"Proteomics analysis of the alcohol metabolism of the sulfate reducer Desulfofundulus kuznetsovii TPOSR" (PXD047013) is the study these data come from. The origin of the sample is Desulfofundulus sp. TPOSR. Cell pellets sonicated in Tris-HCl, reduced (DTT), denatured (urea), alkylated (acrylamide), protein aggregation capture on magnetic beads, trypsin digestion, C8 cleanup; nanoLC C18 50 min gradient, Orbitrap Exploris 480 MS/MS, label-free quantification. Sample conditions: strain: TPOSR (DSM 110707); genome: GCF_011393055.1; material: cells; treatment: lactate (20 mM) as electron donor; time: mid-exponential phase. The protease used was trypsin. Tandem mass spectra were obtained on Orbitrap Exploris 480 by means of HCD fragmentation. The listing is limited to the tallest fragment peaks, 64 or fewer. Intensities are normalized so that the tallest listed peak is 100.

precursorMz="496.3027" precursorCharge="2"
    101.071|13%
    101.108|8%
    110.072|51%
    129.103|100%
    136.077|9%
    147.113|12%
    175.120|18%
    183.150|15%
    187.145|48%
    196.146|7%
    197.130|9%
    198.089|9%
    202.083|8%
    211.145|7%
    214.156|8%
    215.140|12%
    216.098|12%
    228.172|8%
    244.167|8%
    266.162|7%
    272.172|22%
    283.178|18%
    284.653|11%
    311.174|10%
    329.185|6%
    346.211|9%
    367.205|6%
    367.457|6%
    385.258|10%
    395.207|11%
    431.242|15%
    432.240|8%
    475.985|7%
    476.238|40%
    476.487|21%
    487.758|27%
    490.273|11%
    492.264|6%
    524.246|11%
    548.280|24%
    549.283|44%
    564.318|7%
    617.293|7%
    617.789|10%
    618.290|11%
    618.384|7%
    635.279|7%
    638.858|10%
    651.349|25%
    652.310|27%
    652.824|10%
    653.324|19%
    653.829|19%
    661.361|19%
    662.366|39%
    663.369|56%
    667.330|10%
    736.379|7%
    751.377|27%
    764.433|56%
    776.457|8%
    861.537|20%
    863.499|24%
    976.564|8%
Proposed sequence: KVLSFAAQK (confidence 0.90)
Chemical formula: C46H78N12O12
Calculated monoisotopic mass: 990.5862 Da
Fragment matches:
imm. Q: 101.07
a1: 101.11
y1-H2O: 129.10
y1: 147.11
b2-NH3: 211.15
b2: 228.17
y3-NH3: 329.19
y3: 346.21
y5: 564.32
y6: 651.35
y7: 764.43
y8: 863.50